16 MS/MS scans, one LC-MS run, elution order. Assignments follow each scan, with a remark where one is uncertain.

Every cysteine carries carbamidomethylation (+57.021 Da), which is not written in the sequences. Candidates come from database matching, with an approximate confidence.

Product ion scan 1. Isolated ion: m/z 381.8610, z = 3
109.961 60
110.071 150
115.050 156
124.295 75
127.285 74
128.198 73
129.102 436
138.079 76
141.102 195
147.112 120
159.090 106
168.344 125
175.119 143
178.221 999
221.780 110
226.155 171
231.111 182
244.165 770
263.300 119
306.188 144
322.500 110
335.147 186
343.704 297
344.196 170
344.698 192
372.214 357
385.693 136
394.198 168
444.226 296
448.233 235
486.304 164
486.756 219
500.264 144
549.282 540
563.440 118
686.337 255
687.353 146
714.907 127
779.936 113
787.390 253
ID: NK(gg)THTLCR (prob. 99%)
Chemical formula: C45H78N18O15S | Cleavages seen: 6 of 7
Fragment annotation: imm H (110.07); y1 (175.12); y2 (335.15); y6^2 (394.20); y3 (448.23); y4 (549.28); y5 (686.34); y6 (787.39)

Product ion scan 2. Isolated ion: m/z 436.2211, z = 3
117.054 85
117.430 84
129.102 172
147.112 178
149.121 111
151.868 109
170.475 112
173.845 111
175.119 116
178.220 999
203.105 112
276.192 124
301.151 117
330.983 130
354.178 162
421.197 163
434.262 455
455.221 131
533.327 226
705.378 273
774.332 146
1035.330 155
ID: K(gg)ETEGDVTSVK (prob. 90%)
Chemical formula: C53H91N15O23 | Cleavages seen: 4 of 10
Fragment annotation: y1-H2O (129.10); y1 (147.11); b2-H2O (354.18); y4 (434.26); b3-H2O (455.22); y5 (533.33); y7 (705.38); b6 (774.33)

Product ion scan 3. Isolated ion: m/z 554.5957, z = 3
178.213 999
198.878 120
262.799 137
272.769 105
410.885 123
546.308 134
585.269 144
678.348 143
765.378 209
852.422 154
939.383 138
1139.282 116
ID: HDISDK(gg)SSSDTSIR (prob. 60%); or something unlisted (prob. 40%)
Fragment annotation: y6 (678.35); y7 (765.38); y8 (852.42)

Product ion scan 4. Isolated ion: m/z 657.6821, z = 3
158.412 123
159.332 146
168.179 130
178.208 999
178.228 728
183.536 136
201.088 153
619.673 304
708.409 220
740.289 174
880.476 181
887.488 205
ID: NPDTQWITKPVHK(gg)HR (prob. 55%); or something unlisted (prob. 45%)
Fragment annotation: y10^2 (708.41); y13^2 (880.48); y6 (887.49)

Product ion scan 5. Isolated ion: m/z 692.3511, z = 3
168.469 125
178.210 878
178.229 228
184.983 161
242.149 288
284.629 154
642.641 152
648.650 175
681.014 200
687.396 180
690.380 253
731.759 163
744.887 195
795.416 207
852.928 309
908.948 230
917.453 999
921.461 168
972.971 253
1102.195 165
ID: LQEDTDK(gg)ANKQSSVLER (prob. 50%); or LQEDTDKANK(gg)QSSVLER (prob. 40%)
These differ only in where the modification sits.
Fragment annotation, taking the likeliest candidate: b2 (242.15); y6 (690.38); y12^2 (744.89); y13^2 (795.42); y14^2 (852.93); y15-NH3^2 (908.95); y15^2 (917.45); y16-NH3^2 (972.97)

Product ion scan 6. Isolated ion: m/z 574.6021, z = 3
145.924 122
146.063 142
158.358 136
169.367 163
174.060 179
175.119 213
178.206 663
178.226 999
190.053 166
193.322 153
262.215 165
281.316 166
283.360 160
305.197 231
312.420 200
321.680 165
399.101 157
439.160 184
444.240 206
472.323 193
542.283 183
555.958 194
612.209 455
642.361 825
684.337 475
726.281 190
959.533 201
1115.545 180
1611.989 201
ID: (ac)-MEGHDPK(gg)EPEQLR (prob. 90%)
Chemical formula: C71H112N22O26S | Cleavages seen: 4 of 12
Fragment annotation: a1 (146.06); b1 (174.06); y1 (175.12); y5^2 (321.68); internal EGHD (439.16); b5 (612.21); y5 (642.36)

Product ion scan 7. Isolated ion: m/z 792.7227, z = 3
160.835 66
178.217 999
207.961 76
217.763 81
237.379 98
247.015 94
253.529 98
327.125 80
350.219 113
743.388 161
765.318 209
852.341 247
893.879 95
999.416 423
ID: VIHVAGK(gg)ETTNIFSNCGCVR (prob. 60%); or something unlisted (prob. 40%)
Fragment annotation: b3 (350.22); y6 (765.32); y7 (852.34); y8 (999.42)

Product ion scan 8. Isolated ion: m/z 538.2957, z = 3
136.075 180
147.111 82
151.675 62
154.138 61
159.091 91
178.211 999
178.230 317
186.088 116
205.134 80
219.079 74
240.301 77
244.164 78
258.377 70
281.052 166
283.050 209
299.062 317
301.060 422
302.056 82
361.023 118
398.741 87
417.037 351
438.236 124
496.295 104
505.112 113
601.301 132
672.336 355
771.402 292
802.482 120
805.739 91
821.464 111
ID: QSISK(gg)ALVAYYQK (prob. 90%)
Chemical formula: C73H117N19O22 | Cleavages seen: 5 of 12
Fragment annotation: imm Y (136.08); y1 (147.11); y3 (438.24); y4 (601.30); y5 (672.34); y6 (771.40)

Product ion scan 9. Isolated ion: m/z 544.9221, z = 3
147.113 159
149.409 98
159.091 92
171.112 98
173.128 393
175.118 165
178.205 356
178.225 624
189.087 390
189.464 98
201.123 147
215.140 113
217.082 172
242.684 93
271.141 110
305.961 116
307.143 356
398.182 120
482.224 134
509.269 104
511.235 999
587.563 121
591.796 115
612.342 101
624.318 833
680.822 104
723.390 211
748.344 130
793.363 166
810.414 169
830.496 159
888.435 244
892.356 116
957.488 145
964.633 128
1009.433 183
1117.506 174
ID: SEGK(gg)CFSVLGFCK (prob. 99%)
Chemical formula: C70H109N19O22S2 | Cleavages seen: 9 of 12
Fragment annotation: y1 (147.11); internal LG (171.11); a2 (189.09); b2 (217.08); y2 (307.14); y4 (511.24); y5 (624.32); y6 (723.39); y7 (810.41); b7-H2O (892.36); y8 (957.49); b8 (1009.43); y9 (1117.51)

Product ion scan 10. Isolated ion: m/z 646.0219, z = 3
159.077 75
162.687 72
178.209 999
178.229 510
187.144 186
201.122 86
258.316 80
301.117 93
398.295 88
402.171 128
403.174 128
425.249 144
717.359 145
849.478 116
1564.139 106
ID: SLSLSK(gg)LEDPHVDIIR (prob. 60%); or something unlisted (prob. 40%)
Fragment annotation: b2 (201.12); y7^2 (425.25); y7 (849.48)

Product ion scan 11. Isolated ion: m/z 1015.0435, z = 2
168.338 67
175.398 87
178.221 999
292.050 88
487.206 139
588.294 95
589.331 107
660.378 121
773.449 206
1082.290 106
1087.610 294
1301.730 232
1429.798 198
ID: VEEEIQTLSQVLAAK(gg)EK (prob. 90%)
Chemical formula: C87H149N23O32 | Cleavages seen: 7 of 16
Fragment annotation: b4 (487.21); y4 (589.33); y5 (660.38); y6 (773.45); y9 (1087.61); y11 (1301.73); y12 (1429.80)

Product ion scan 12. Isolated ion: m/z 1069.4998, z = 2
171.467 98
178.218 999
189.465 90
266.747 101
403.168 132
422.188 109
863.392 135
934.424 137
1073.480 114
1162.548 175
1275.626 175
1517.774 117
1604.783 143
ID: ECLMSK(gg)LVEAEMDGAAAAK (prob. 90%)
Chemical formula: C87H148N24O32S3 | Cleavages seen: 7 of 18
Fragment annotation: b3 (403.17); b6 (863.39); y10 (934.42); y12 (1162.55); b10 (1275.63); y14 (1517.77); y15 (1604.78)

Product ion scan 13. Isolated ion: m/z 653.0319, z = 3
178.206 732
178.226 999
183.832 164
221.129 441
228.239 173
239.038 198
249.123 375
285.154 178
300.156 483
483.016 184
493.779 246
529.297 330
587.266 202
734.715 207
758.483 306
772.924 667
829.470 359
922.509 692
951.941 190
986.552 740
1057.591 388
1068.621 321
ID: IGELFSK(gg)FYGELALKK (prob. 90%)
Chemical formula: C93H145N21O25 | Cleavages seen: 5 of 15
Fragment annotation: b3 (300.16); y7 (758.48); y12^2 (772.92); y13^2 (829.47); y15^2 (922.51); y9 (1068.62)

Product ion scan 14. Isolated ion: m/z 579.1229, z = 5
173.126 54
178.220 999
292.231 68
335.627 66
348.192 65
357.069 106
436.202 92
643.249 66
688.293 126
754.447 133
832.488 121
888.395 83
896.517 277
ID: SK(gg)DDQVTVIGAGVTLHEALAAAELLKK (prob. 60%); or something unlisted (prob. 40%)
Fragment annotation: b5 (688.29); y14^2 (754.45); y16^2 (832.49); b7 (888.40); y18^2 (896.52)

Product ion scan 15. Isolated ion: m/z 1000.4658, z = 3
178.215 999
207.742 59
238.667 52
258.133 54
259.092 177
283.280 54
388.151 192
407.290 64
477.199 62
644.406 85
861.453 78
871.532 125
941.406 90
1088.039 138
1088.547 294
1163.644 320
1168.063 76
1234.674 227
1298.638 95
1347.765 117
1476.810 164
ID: EEFASTCPDDEEIELAYEQVAK(gg)ALK (prob. 90%)
Chemical formula: C129H199N31O49S | Cleavages seen: 10 of 24
Fragment annotation: b2 (259.09); b3-H2O (388.15); b4 (477.20); y5 (644.41); y7 (871.53); y18^2 (1088.04); y18^2+i (1088.55); y9 (1163.64); y19^2 (1168.06); y10 (1234.67); y11 (1347.77); y12 (1476.81)

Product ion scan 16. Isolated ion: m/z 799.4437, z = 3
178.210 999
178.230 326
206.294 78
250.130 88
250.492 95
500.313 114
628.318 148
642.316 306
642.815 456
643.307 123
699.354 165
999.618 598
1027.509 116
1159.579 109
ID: KYVFFLDPCNLDLINRKIK (prob. 60%); or something unlisted (prob. 40%)
Fragment annotation: y8^2 (500.31); b10^2 (642.82); b11^2 (699.35); y8 (999.62)

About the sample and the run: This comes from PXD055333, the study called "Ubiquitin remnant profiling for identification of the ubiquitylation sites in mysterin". Species: Homo sapiens. Conditions of this sample: strain: HEK293T; material: cells; genotype: mysterin wild type overexpression; extract: K-ε-GG ubiquitin remnant peptide enrichment. The digesting enzyme was trypsin. Run on Orbitrap Fusion Lumos, fragmented with HCD.